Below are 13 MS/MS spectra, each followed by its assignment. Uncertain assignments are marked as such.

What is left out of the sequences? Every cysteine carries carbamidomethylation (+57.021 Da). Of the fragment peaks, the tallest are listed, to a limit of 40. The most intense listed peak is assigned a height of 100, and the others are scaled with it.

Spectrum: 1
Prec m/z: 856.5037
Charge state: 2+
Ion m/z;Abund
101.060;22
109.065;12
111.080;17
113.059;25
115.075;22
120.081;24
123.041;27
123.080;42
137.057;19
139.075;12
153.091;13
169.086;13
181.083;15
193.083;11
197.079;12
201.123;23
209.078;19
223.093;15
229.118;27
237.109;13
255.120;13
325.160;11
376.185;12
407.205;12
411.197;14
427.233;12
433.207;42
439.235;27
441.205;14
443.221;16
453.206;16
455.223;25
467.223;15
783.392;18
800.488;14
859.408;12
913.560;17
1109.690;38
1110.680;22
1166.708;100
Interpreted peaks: 800.488 is y8, 913.560 is y9, 1109.690 is y11, 1166.708 is y12, 229.118 is b2, 376.185 is b3, 433.207 is b4, 201.123 is a2, 120.081 is Imm-F
Sequence: DIFGLGPVLVLDAAALK
Conf.: 0.90
Mods: none | Theoretical neutral mass: 1710.9920 Da | Explained intensity: 36% | Protein's organism: Mus musculus | Precursor neutral mass: 1710.993 Da

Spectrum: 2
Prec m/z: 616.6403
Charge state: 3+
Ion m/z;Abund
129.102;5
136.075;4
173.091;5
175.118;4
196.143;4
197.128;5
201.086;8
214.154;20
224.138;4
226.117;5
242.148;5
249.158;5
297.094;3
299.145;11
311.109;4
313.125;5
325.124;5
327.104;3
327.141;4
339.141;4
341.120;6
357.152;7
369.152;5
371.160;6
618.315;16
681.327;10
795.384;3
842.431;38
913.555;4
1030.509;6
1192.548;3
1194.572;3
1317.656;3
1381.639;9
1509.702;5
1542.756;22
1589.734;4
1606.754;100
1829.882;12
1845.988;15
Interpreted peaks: 175.118 is y1, 1381.639 is y12, 1509.702 is y13, 1606.754 is y14, 242.148 is b2, 1542.756 is y14-CH4SO, 1589.734 is y14-NH3, 224.138 is b2-H2O, 214.154 is a2, 173.091 is int(AT), 226.117 is int(PQ)
Sequence: QIPQATASM[Oxidation]KDGKWDR
Conf.: 0.90
Mods: oxidation on M9 | Theoretical neutral mass: 1846.8996 Da | Explained intensity: 47% | Protein's organism: Mus musculus | Precursor neutral mass: 1846.899 Da

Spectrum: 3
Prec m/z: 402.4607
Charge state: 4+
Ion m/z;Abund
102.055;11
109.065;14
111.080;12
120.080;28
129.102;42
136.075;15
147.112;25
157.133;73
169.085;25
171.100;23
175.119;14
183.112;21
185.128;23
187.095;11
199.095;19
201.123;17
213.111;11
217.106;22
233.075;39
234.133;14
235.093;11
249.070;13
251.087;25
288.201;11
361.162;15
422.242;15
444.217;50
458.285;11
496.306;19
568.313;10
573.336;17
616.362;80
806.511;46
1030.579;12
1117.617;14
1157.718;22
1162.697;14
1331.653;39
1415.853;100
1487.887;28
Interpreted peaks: 147.112 is y1, 458.285 is y8++, 1030.579 is y9, 1117.617 is y10, 361.162 is b3, 129.102 is y1-H2O, 201.123 is y2-NH3, 102.055 is Imm-E
Sequence: RM[Oxidation]GESDDSILRLAK
Conf.: 0.90
Mods: oxidation on M2 | Theoretical neutral mass: 1605.8145 Da | Explained intensity: 14% | Precursor neutral mass: 1605.814 Da

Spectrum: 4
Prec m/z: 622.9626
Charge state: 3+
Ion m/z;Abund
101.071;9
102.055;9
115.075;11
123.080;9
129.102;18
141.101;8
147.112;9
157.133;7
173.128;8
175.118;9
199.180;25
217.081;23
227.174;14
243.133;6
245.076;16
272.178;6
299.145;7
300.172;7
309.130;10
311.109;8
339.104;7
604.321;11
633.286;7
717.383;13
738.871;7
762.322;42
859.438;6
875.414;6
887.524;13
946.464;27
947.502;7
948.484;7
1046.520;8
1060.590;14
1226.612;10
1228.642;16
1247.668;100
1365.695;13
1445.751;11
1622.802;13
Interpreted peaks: 147.112 is y1, 1365.695 is y12, 1622.802 is y14, 245.076 is b2, 129.102 is y1-H2O, 604.321 is y5-H2O, 738.871 is y13-NH3++, 217.081 is a2, 101.071 is Imm-Q, 102.055 is Imm-E
Sequence: DEEQTAESIKNQM[Oxidation]TVK
Conf.: 0.60
Precursor neutral mass: 1865.866 Da

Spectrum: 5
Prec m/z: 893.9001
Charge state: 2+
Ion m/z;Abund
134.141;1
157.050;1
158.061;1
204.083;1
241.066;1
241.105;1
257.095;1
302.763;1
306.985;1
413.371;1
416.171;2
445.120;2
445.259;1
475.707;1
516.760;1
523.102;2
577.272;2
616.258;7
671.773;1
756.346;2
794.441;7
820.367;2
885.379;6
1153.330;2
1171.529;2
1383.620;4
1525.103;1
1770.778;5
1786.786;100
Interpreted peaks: 616.258 is y6, 416.171 is b4, 1171.529 is b11, 1383.620 is b13, 756.346 is b15++, 820.367 is b16++, 577.272 is b11-H2O++, 885.379 is parent-NH3++, 1786.786 is parent
Sequence: KGDDQNRQTGAPDAGQE
Conf.: 0.90
Mods: none | Theoretical neutral mass: 1785.7878 Da | Explained intensity: 77% | Protein's organism: Mus musculus | Precursor neutral mass: 1785.786 Da

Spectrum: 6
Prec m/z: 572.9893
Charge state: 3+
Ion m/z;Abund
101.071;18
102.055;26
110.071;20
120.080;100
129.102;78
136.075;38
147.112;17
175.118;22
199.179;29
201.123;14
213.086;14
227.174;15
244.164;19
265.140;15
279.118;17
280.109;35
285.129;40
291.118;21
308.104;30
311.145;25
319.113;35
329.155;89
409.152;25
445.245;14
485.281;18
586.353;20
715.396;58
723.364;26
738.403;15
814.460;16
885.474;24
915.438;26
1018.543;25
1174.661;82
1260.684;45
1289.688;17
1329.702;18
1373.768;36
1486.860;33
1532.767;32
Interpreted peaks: 147.112 is y1, 244.164 is y2, 586.353 is y5, 715.396 is y6, 814.460 is y7, 1018.543 is y9, 1260.684 is y11, 1373.768 is y12, 1486.860 is y13, 129.102 is y1-H2O, 213.086 is b2-H2O, 738.403 is b7-H2O, 885.474 is b8-H2O, 102.055 is a1, 101.071 is Imm-Q, 120.080 is Imm-F
Sequence: ETLINKGFVEIQTPK
Conf.: 0.99
Mods: none | Theoretical neutral mass: 1715.9458 Da | Explained intensity: 44% | Precursor neutral mass: 1715.946 Da

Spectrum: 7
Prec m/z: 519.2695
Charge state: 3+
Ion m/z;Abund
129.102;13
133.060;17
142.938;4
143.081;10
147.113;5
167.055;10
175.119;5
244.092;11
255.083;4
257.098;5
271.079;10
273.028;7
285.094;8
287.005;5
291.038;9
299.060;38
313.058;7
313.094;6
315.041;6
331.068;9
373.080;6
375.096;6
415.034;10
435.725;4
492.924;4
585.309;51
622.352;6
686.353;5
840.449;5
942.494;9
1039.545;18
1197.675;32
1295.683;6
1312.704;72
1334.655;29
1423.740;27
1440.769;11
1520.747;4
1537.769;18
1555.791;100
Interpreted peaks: 175.119 is y1, 585.309 is y5, 686.353 is y6, 1197.675 is y11, 1312.704 is y12, 1440.769 is y13, 244.092 is b2, 435.725 is b8++, 1295.683 is y12-NH3, 1423.740 is y13-NH3, 1555.791 is parent
Sequence: DQDGGRKLTPQGQR
Conf.: 0.90
Mods: none | Theoretical neutral mass: 1554.7863 Da | Explained intensity: 53% | Precursor neutral mass: 1554.787 Da

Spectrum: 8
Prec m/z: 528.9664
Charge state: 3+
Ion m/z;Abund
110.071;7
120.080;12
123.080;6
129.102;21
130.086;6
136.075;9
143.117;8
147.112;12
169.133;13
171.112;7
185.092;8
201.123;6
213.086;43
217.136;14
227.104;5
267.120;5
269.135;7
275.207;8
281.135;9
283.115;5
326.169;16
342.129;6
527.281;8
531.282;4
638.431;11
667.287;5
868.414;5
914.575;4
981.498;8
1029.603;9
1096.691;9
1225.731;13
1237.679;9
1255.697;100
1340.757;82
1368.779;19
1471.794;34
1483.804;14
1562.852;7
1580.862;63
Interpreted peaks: 1096.691 is y10, 1225.731 is y11, 1340.757 is y12, 1471.794 is y13, 217.136 is a2
Sequence: LMDEAVLALRNLAR
Conf.: 0.60
Other possibilities: QLEKGDVNVVDLKK [0.10]
Precursor neutral mass: 1583.877 Da

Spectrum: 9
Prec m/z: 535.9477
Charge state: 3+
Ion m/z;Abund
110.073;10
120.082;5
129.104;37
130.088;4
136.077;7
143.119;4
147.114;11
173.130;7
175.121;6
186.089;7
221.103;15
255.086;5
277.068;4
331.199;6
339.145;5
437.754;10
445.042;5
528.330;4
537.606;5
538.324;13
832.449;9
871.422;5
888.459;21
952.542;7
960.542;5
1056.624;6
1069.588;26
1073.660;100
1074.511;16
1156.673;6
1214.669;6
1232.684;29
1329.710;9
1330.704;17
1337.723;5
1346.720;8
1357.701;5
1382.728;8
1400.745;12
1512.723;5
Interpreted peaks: 147.114 is y1, 129.104 is y1-H2O, 130.088 is y1-NH3
Sequence: KAKACVAGTSDAEAVK
Conf.: 0.60
Precursor neutral mass: 1604.821 Da

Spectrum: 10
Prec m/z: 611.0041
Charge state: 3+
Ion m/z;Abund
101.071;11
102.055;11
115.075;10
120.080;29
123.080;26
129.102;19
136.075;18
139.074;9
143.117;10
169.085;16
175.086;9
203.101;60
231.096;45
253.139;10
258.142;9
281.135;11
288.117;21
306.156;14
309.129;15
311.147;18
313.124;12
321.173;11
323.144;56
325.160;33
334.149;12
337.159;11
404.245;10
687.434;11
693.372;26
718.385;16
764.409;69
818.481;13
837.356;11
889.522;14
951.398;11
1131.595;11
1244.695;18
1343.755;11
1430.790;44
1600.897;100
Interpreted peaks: 404.245 is y3, 687.434 is y6, 818.481 is y7, 889.522 is y8, 1131.595 is y10, 1244.695 is y11, 1343.755 is y12, 1430.790 is y13, 1600.897 is y15, 231.096 is b2, 288.117 is b3, 129.102 is y1-H2O, 258.142 is y2-H2O, 203.101 is a2, 101.071 is Imm-Q, 102.055 is Imm-E
Sequence: TEGLSVLNQAMAVIKEK
Conf.: 0.99
Mods: none | Theoretical neutral mass: 1829.9921 Da | Explained intensity: 47% | Protein's organism: Mus musculus | Precursor neutral mass: 1829.990 Da

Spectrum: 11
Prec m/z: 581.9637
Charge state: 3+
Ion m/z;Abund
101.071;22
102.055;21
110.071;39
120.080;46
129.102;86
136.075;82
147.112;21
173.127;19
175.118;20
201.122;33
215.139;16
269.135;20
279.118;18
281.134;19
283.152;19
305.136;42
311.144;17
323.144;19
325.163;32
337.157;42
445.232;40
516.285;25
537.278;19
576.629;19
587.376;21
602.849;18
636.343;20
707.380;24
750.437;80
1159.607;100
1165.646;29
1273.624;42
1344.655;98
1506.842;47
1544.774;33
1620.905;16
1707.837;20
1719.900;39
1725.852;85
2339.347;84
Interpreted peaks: 175.118 is y1, 537.278 is y5, 636.343 is y6, 707.380 is y7, 1273.624 is y12, 1344.655 is y13, 1544.774 is y15, 101.071 is a1, 323.144 is int(NHA), 110.071 is Imm-H, 120.080 is Imm-F
Sequence: QASLADSLNHAVGFASR
Conf.: 0.90
Mods: none | Theoretical neutral mass: 1742.8700 Da | Explained intensity: 26% | Protein's organism: Mus musculus | Precursor neutral mass: 1742.869 Da

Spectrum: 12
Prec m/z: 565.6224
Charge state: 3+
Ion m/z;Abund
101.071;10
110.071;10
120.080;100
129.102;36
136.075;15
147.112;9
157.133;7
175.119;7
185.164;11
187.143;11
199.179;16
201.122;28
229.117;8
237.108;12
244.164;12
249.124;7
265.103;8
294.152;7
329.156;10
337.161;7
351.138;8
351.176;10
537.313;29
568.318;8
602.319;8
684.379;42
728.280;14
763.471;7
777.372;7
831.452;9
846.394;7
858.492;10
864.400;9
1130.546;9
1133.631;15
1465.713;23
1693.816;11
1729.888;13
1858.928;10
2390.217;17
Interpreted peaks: 147.112 is y1, 244.164 is y2, 537.313 is y5, 684.379 is y6, 831.452 is y7, 229.117 is b2, 777.372 is b7, 864.400 is b8, 129.102 is y1-H2O, 846.394 is b8-H2O, 201.122 is a2, 294.152 is int(GVH), 110.071 is Imm-H, 120.080 is Imm-F
Sequence: DLSKFDASFFGVHPK
Conf.: 0.99
Mods: none | Theoretical neutral mass: 1693.8464 Da | Explained intensity: 52% | Protein's organism: Mus musculus | Precursor neutral mass: 1693.845 Da

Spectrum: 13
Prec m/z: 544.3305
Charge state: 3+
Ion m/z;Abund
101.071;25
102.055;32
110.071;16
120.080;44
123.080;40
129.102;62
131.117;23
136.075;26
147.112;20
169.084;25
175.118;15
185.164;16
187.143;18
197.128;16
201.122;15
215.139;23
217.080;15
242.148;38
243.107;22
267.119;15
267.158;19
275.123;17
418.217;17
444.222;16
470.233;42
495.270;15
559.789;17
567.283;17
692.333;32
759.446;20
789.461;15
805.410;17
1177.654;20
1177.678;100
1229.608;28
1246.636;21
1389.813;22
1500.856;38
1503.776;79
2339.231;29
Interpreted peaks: 147.112 is y1, 789.461 is y7, 1177.678 is y10, 759.446 is y13++, 242.148 is b2, 129.102 is y1-H2O, 1500.856 is y13-NH3, 101.071 is Imm-Q, 102.055 is Imm-E, 136.075 is Imm-Y
Sequence: IQVLPYKSILSELK
Conf.: 0.90
Mods: none | Theoretical neutral mass: 1629.9705 Da | Explained intensity: 35% | Protein's organism: Mus musculus | Precursor neutral mass: 1629.970 Da

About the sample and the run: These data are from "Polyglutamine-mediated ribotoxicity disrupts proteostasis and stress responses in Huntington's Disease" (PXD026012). The study covers Homo sapiens and Mus musculus. Polysome or detergent-resistant aggregate proteins precipitated with methanol-chloroform, reduced, alkylated and trypsin digested in urea. Peptides were separated by nanoLC on a C18 EASY-Spray column and analysed by data-dependent MS/MS on a Q Exactive Plus or Orbitrap Elite. The protein sample was treated with trypsin for digestion. Fragment peaks have been charge-reduced to 1+ wherever their charge could be determined.